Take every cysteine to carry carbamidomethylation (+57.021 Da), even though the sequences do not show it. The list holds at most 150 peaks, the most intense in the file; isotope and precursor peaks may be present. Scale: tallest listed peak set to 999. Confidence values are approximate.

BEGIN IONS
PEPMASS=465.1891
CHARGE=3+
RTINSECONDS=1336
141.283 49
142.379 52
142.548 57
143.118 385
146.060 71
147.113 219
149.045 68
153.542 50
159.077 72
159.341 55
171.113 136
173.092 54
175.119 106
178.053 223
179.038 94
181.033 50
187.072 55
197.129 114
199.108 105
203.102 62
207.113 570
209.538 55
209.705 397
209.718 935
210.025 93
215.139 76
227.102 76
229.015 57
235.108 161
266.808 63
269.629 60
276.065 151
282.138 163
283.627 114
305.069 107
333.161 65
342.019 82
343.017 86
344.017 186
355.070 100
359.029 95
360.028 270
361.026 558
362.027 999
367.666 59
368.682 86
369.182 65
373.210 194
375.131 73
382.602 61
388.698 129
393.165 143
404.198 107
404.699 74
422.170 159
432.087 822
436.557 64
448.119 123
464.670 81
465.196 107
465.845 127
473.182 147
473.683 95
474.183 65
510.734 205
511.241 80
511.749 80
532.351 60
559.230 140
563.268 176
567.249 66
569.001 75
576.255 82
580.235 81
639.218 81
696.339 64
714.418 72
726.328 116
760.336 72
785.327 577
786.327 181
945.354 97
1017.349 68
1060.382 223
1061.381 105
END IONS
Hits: {"YAVDCPEHCDK": 0.99}
Chemical formula: C57H84N16O21S2; Monoisotopic mass: 1392.5438 Da; Error: +1.2 ppm; Share of listed intensity explained: 24%; Bond coverage: 7 of 10; Observed mass: 1392.545 Da; Residues whose order the peaks leave open: Y1-A2, P6-E7, C9-D10
Fragment ions: y6 (785.327); a2 (207.113); y8 (1060.382); y1 (147.113); y6 isotope (786.327); b2 (235.108); y3 (422.170); y7++ (473.182); y6++ (393.165); y4 (559.230); y8 isotope (1061.381); y7 (945.354); y7++ isotope (473.683); y9++ (580.235); PEHCD internal (639.218); VDC internal (375.131); y7++ 2nd isotope (474.183)

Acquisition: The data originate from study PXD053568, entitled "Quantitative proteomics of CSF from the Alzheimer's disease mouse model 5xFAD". Organism of origin: Mus musculus. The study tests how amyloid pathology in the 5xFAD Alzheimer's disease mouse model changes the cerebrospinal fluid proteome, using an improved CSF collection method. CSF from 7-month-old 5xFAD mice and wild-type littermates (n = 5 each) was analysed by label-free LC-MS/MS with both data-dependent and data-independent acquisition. Sample conditions: material: cerebrospinal fluid. enzyme=trypsin. Instrument and fragmentation method: Q Exactive HF, HCD.